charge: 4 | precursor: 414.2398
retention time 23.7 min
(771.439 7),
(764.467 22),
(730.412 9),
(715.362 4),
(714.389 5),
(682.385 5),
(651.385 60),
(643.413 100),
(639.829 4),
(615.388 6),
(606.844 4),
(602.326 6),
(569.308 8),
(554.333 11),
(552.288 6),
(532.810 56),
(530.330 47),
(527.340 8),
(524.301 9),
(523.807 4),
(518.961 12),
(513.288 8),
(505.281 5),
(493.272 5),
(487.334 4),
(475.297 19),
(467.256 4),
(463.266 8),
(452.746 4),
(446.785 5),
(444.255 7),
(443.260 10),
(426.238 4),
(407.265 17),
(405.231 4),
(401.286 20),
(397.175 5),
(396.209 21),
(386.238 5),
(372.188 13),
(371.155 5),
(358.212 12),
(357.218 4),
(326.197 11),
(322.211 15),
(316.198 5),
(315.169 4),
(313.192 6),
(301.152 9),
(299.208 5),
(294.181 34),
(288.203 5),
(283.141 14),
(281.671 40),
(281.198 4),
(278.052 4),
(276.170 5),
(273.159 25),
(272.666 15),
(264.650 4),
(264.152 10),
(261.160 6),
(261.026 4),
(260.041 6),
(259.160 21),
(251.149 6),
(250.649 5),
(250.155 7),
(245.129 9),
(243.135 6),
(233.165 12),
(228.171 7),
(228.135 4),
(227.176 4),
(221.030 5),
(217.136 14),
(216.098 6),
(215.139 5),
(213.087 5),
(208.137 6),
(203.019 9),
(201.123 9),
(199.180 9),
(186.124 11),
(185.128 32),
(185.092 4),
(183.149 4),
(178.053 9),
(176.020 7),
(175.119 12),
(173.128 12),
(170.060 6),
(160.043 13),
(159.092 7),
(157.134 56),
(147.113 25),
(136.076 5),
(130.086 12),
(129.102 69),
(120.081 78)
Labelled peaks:
147.113 → y1 +K
294.181 → y2 +F
407.265 → y3 +L
554.333 → y4 +F
651.385 → y5 +P
326.197 → y5++
764.467 → y6 +L
446.785 → y7++ +K
475.297 → y8++ +G
532.810 → y9++ +N(deam)
518.961 → y13+++
228.171 → b2 +VK
443.260 → b4 +NT
129.102 → y1-H2O
130.086 → y1-NH3
276.170 → y2-H2O
524.301 → y9-NH3++
426.238 → b4-NH3
493.272 → b9-H2O++
299.208 → int GKL
301.152 → int N(deam)GK
358.212 → int LPF
505.281 → int PFLF
120.081 → immonium F
Call: VKNTFN(deam)GKLPFLFK 0.98
PTMs: deamidation on N6
Share of listed intensity explained: 38%
Bonds covered: 12 of 13
From protein: Mannose-6-phosphate isomerase (Mpi, Q924M7)
Taxon: Mus musculus
Observed mass: 1652.930 Da
Residues whose order the peaks leave open: N3-T4

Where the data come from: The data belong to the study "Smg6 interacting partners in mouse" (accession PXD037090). Species: Mus musculus. Experimental condition: material: chromatoid body from testis; genotype: Smg6 germ-cell conditional knockout (Ngn3-Cre); extract: DDX4 immunoprecipitation (chromatoid body isolation). Protease: trypsin. These are HCD spectra acquired on LTQ Orbitrap Elite.